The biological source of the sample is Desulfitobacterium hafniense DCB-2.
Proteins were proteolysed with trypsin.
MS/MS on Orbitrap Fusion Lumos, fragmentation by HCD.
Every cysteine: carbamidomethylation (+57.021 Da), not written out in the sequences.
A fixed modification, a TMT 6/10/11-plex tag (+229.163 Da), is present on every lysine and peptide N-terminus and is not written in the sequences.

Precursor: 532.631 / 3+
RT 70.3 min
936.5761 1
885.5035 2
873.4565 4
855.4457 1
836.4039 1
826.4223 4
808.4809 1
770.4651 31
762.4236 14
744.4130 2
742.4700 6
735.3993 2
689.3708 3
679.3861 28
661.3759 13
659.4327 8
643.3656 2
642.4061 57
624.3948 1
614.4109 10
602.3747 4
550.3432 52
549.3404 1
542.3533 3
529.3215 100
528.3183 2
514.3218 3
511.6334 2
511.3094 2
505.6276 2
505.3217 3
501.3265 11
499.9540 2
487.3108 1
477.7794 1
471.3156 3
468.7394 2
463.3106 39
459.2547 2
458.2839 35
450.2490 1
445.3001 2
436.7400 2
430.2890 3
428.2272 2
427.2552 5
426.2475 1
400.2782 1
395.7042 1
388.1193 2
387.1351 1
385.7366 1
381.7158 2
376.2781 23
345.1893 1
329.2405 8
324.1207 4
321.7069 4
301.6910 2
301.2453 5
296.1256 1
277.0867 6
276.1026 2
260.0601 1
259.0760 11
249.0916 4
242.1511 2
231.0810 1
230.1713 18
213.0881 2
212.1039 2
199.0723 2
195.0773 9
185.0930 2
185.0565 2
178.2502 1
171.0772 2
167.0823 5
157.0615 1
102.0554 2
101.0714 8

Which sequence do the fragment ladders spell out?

The precursor's neutral mass is 1594.871 Da, given m/z 532.631 and charge 3+.

Starting from water plus a proton (19.018), the y series reads from the C-terminus:
y1 376.2781: +357.2603 = K(+229.16)
y2 463.3106: +87.0325 = S
y3 550.3432: +87.0326 = S
y4 679.3861: +129.0429 = E
y5 826.4223: +147.0362 = M(+15.99)
What remains between the final y ion and the whole peptide (MH+)? 769.46 = a gap that this step does not resolve

The b-ion series, read from the N-terminus, with a start of 1.007 (one proton):
b1 329.2405: +328.2332 = V with the terminal +229.16
b2 458.2839: +129.0434 = E
b3 529.3215: +71.0376 = A
b4 642.4061: +113.0846 = L/I
b5 770.4651: +128.0590 = Q

So the match is VEALQM(+15.99)ESSK, and its mass works out to 1594.864 Da. Telling L from I takes more than these masses.

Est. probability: 0.99
Assigned peaks:
101.0714	immonium Q
102.0554	immonium E
230.1713	intact tag
242.1511	internal LQ
249.0916	internal M(+15.99)E-CO
259.0760	internal M(+15.99)E-H2O
276.1026	internal QM(+15.99)
277.0867	internal M(+15.99)E
301.2453	a1
329.2405	b1
376.2781	y1
430.2890	a2
445.3001	y2-H2O
458.2839	b2
463.3106	y2
468.7394	y6-H2O(2+)
501.3265	a3
511.3094	b3-H2O
529.3215	b3
550.3432	y3
614.4109	a4
624.3948	b4-H2O
642.4061	b4
661.3759	y4-H2O
679.3861	y4
742.4700	a5
762.4236	y5-CH4SO
770.4651	b5
826.4223	y5